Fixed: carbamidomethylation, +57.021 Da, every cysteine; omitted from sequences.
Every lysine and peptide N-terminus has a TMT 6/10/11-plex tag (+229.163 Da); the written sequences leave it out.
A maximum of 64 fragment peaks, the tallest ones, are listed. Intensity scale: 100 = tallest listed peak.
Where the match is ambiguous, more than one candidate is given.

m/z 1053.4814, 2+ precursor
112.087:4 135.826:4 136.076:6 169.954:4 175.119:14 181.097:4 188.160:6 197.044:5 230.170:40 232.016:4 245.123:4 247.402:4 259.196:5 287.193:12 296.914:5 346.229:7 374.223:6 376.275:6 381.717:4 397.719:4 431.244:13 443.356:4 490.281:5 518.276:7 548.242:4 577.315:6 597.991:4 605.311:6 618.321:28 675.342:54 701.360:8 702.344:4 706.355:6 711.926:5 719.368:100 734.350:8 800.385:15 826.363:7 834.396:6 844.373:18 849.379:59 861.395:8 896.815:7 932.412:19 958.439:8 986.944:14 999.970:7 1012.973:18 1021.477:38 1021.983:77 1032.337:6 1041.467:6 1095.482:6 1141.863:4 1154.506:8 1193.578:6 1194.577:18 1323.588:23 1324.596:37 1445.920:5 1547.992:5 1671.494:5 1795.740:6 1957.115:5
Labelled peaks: R-NH3 immonium 112.09; Y immonium 136.08; y1 175.12; tag ion 230.17; y2-NH3 245.12; a1 259.20; b1 287.19; a2 346.23; b2 374.22; b3 431.24; a4 490.28; b4 518.28; a5 577.32; b5 605.31; y6 618.32; y7-H2O 701.36; y7-NH3 702.34; a6 706.36; y7 719.37; b6 734.35; y8 834.40; b7 849.38; b8-CH4SO 932.41; prec-CH4SO++ 1021.48; prec-CH4SO++ iso1 1021.98; b9-CH4SO 1095.48; y11-CH4SO 1193.58; b11-CH4SO 1323.59; b11-CH4SO iso1 1324.60
Peptide call: GSGSSEDM[Oxidation]YLDTPTSASR
Certainty: 99%
Matched intensity: 66%
Bond coverage: 11 of 17

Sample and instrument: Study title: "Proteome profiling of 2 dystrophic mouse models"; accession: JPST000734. The analysed material came from Mus musculus. The sample: strain: C57BL/6 background; material: tibialis anterior muscle; health: mixed: healthy and Duchenne muscular dystrophy models; multiplexed genotypes: wild type, mdx, mdx52 (3 mice each); fraction: IEF fraction 15. Digestion of the proteins employed trypsin. Instrument: Q Exactive, HCD.